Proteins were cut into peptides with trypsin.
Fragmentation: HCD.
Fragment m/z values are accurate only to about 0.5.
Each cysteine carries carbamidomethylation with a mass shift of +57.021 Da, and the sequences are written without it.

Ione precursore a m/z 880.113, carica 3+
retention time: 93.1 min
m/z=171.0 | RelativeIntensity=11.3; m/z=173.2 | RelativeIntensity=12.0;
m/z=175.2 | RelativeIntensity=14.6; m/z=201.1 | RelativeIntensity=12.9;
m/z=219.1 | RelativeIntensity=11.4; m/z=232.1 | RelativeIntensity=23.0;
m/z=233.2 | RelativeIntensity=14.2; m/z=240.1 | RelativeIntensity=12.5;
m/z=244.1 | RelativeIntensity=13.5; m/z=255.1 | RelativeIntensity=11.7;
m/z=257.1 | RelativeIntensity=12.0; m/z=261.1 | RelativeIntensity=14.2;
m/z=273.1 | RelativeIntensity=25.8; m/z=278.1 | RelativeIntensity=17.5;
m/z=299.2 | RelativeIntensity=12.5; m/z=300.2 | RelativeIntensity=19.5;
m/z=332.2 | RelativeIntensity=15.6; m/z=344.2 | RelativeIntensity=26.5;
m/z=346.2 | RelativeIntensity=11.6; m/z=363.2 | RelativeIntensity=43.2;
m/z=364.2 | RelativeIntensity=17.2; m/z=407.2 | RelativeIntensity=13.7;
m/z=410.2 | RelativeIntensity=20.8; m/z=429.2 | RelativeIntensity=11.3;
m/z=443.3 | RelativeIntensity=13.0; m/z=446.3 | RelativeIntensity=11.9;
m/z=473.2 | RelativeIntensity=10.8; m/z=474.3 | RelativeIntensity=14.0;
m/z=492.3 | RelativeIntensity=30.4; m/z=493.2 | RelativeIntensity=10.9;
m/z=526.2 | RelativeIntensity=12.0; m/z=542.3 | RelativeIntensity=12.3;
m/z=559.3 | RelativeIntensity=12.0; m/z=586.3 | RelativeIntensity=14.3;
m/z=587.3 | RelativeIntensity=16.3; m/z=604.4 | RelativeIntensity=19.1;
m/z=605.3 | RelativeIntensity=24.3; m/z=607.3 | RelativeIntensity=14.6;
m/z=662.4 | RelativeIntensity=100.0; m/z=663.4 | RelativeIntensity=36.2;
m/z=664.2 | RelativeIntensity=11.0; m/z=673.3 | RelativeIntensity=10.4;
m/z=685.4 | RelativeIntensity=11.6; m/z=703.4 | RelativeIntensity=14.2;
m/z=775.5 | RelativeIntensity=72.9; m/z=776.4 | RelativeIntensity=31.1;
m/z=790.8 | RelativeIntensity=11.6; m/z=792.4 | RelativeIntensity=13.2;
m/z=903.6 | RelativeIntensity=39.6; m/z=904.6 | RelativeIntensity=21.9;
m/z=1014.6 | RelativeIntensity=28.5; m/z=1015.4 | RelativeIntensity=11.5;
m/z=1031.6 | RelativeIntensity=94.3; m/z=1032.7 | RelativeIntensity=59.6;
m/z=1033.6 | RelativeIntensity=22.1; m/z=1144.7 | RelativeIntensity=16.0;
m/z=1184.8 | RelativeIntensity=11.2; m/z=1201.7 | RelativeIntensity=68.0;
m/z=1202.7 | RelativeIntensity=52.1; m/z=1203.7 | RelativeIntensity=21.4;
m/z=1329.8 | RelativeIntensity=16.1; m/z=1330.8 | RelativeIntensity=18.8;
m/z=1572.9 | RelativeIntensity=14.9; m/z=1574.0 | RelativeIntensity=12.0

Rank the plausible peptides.
GSQAFLVSIYNEQGIQQIGLEMGR [0.99]

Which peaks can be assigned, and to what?
y1 at 175.2, y2 at 232.1, y3 at 363.2, y4 at 492.3, y5 at 605.3, y6 at 662.4, y7 at 775.5, y9 at 1031.6, y10 at 1144.7, y11 at 1201.7, y12 at 1329.8, y14 at 1572.9, b3 at 273.1, b4 at 344.2, b6 at 604.4, b7 at 703.4, y3-NH3 at 346.2, y9-NH3 at 1014.6, b3-H2O at 255.1, b5-H2O at 473.2, b6-H2O at 586.3, b7-H2O at 685.4, b5-NH3 or y4-H2O at 474.3, b6-NH3 or y5-H2O at 587.3, b9 or y8 at 903.6, y4 13C at 493.2, y6 13C at 663.4, y7 13C at 776.4, y9 13C at 1032.7, y11 13C at 1202.7, y14 13C at 1574.0

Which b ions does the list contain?
b3, b4, b6 and b7.